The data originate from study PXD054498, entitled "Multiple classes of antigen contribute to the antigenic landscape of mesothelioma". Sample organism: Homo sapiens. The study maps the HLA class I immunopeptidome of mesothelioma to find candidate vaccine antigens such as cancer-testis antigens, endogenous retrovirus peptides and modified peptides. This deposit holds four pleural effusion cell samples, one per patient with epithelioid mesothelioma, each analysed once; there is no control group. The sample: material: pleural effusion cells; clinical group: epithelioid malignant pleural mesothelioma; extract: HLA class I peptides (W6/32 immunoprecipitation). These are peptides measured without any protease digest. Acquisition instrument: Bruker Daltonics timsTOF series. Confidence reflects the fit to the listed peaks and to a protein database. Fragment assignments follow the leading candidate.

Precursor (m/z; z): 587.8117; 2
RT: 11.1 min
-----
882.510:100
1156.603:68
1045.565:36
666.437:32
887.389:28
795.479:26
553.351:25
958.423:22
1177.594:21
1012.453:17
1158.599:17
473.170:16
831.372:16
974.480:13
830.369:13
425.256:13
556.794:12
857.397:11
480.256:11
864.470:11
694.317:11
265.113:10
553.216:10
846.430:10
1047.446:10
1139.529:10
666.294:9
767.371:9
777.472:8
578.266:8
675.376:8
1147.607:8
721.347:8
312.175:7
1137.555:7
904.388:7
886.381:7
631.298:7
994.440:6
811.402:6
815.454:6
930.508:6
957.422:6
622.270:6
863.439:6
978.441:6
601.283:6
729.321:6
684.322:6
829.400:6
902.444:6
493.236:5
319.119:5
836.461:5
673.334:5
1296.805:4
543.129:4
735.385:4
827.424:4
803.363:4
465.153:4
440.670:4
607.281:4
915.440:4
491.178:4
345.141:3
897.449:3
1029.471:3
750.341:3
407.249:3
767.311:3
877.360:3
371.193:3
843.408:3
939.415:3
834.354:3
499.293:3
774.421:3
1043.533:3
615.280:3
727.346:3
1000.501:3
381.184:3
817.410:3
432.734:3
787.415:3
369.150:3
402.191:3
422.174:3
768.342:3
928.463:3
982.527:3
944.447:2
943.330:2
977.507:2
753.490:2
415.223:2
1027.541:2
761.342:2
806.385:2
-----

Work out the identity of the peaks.
312.175 y2 +HR, 425.256 y3 +I, 553.351 y4 +K, 666.437 y5 +I, 795.479 y6 +E, 882.510 y7 +S, 1045.565 y8 +Y, 622.270 b5, 863.439 b7 +KI, 1000.501 b8 +H, 407.249 y3-H2O, 777.472 y6-H2O, 1027.541 y8-H2O, 491.178 b4-H2O, 846.430 b7-NH3, 265.113 a2

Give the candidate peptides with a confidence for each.
#1 EYSEIKIHR [firm, 99%]